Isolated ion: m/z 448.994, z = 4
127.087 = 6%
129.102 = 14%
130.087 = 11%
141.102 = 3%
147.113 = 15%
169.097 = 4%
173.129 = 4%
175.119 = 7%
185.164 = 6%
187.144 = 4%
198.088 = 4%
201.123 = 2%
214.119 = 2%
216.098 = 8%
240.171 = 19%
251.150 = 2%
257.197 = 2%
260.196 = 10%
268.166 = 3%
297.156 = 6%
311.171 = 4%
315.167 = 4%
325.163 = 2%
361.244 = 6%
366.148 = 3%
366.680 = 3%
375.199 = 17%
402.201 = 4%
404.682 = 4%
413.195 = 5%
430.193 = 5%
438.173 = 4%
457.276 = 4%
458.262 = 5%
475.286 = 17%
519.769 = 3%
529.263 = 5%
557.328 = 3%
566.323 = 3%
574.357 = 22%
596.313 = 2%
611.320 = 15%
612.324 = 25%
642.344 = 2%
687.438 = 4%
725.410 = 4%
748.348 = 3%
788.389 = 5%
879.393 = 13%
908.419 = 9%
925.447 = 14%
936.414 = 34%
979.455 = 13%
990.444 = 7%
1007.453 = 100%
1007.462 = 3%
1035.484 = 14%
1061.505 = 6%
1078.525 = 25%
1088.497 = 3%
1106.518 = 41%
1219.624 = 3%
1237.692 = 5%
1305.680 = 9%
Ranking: {"KGDEVLLIHANDIAER": "good, 90%"}
Modified residues: none
Elemental formula: C77H129N23O26
Share of listed intensity explained: 14%
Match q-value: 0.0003
From protein: UspA domain-containing protein (NEMVEDRAFT_v1g237392, A7SNQ5)
Protein positions: 34-49
Protein's organism: Nematostella vectensis
Neutral mass: 1791.947 Da
Matched peaks: 375.20: y3; 925.45: y8; 1305.68: b12; 908.42: y8-NH3; 175.12: y1; 529.26: b5; 430.19: b4; 788.39: y7; 402.20: a4; 169.10: b2-NH3; 519.77: y9(2+); 642.34: b6

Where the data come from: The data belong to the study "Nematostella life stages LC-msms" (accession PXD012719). Organism(s): Nematostella vectensis. Protein digestion was performed with trypsin. Source instrument: Q Exactive. Peaks come from MaxQuant's processed lists, in which most multiply charged fragments are given as 1+.